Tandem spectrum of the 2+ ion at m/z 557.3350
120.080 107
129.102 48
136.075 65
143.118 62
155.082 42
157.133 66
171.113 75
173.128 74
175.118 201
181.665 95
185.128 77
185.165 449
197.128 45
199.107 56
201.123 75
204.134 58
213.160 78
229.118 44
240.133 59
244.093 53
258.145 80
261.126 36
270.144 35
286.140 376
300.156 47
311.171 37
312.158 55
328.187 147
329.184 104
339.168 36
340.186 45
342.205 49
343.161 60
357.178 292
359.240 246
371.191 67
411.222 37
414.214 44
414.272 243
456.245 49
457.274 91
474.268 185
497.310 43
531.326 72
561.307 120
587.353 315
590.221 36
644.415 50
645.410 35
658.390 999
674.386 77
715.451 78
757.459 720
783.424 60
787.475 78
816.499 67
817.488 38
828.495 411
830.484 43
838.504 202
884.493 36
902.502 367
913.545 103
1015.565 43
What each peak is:
ion	m/z
a2	173.128
y1	175.118
b2	201.123
y9 2+	457.274
y5	531.326
y6	644.415
y7	715.451
y8	816.499
y9	913.545
Putative IDs:
1. SLPTALGSVLR, 0.90
Molecular formula: C49H88N14O15
Precursor error: +0.1 ppm
Taxon: Mycobacterium tuberculosis
Order not fixed by the main ion series: S1-L2, G7-L10
Probable co-eluting peptide: GDLAVAIDALR (2+, m/z 557.32): b3 286.140, b4 357.178, y3 359.240, b5 456.245, y4 474.268, y5 587.353, y6 658.390, y7 757.459, y8 828.495

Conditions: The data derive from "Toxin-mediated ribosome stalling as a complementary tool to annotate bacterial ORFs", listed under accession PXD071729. In terms of species, the sample is from Mycobacterium tuberculosis H37Rv. The proteins underwent trypsin digestion. Mass spectrometer: Orbitrap Eclipse.